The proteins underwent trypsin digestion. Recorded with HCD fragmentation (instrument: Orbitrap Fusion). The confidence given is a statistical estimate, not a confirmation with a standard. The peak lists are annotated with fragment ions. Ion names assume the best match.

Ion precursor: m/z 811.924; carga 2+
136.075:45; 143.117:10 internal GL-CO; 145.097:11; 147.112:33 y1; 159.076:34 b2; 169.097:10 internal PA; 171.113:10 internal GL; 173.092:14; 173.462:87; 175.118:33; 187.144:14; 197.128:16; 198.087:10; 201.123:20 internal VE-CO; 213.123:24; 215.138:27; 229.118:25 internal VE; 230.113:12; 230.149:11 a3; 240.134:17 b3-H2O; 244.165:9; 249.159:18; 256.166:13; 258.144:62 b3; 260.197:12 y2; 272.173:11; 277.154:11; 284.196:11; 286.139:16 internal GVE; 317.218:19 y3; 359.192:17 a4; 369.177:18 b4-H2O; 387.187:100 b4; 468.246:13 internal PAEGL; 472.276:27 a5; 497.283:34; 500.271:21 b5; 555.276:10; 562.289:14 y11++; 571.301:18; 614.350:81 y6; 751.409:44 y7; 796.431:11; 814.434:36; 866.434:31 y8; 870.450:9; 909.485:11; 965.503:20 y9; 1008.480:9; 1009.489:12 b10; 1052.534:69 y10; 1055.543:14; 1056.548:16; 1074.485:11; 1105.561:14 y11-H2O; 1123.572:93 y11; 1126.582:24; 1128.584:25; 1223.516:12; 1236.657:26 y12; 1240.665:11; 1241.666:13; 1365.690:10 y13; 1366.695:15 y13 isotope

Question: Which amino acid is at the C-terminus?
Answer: K, lysine.

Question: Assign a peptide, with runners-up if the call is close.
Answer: TGVEIASVDHPAEGLK (confidence 0.99)

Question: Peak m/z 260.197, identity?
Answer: m/z 260.197 is labelled y2, which refers to the last 2 residues (LK), charge 1+.